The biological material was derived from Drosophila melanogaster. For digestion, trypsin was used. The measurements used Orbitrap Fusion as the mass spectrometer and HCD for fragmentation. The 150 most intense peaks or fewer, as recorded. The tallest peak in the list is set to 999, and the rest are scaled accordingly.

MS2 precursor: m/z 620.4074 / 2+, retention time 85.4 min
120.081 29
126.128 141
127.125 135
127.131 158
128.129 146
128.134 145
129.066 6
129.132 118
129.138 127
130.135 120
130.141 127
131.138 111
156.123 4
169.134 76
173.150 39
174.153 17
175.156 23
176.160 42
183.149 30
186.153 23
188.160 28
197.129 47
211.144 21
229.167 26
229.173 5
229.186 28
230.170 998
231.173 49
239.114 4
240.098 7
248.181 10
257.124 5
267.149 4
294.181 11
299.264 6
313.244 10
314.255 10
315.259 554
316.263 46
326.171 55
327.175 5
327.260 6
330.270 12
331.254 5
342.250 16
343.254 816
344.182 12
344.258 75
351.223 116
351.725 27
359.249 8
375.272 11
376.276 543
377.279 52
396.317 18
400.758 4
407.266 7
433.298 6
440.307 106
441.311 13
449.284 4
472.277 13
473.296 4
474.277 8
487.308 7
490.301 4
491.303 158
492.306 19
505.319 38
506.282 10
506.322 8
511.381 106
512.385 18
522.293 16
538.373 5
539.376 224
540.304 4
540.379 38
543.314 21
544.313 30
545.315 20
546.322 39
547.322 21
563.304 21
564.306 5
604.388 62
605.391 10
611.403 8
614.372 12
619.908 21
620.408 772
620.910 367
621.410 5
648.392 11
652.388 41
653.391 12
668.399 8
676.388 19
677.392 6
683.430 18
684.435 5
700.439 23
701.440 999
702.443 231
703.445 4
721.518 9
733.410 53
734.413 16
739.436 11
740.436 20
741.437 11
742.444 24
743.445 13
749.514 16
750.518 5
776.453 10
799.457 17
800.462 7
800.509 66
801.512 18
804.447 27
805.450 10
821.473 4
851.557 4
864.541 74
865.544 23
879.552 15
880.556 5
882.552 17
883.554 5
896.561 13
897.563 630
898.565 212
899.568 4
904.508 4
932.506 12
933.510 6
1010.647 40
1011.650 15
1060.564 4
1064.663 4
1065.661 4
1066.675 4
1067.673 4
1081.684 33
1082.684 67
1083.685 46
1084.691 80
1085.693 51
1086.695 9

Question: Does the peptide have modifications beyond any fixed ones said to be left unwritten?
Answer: Yes. Modification list: a TMT 6/10/11-plex tag on the N-terminus and a TMT 6/10/11-plex tag on K7.

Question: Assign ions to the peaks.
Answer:
y1 +K(+229.16): 376.276
y2 +D: 491.303
y3 +L: 604.388
y4 +P: 701.440
y4++: 351.223
y5 +V: 800.509
y5++: 400.758
y6 +P: 897.563
y6++: 449.284
b1 +(+229.16)-L: 343.254
b2 +P: 440.307
b3 +V: 539.376
b5 +PL: 749.514
b6 +D: 864.541
y1-NH3: 359.249
y2-H2O: 473.296
y2-NH3: 474.277
y4-H2O: 683.430
y6-H2O: 879.552
a1: 315.259
a3: 511.381
a5: 721.518
precursor-H2O++: 611.403
precursor++: 620.408
internal PV-CO: 169.134
internal PL-CO: 183.149
internal PV: 197.129
internal PL: 211.144
internal PVP: 294.181
internal PLD: 326.171
internal PVPL: 407.266
internal PVPLD: 522.293
tag ion: 230.170
reporter ion: 126.128
reporter ion: 127.125
reporter ion: 127.131
reporter ion: 128.129
reporter ion: 128.134
reporter ion: 129.132
reporter ion: 129.138
reporter ion: 130.135
reporter ion: 130.141
reporter ion: 131.138
tag ion isotope: 231.173
a1 isotope: 316.263
internal PLD isotope: 327.175
b1 isotope: 344.258
y4++ isotope: 351.725
y1 isotope: 377.279
b2 isotope: 441.311
y2 isotope: 492.306
a3 isotope: 512.385
b3 isotope: 540.379
y3 isotope: 605.391
precursor++ isotope: 620.910
precursor++ 2nd isotope: 621.410
y4-H2O isotope: 684.435
y4 isotope: 702.443
y4 2nd isotope: 703.445
b5 isotope: 750.518
y5 isotope: 801.512
b6 isotope: 865.544
y6-H2O isotope: 880.556
y6 isotope: 898.565
y6 2nd isotope: 899.568

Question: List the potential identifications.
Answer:
  (+229.16)-LPVPLDK(+229.16) (very strong, 99%)

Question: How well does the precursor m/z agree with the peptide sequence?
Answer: Taking 620.4075 as the calculated m/z, the error equals -0.1 ppm.

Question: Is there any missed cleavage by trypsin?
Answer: No missed cleavages.

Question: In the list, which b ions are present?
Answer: b1, b2, b3, b5 and b6.

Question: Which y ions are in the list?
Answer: y1, y2, y3, y4, y5 and y6.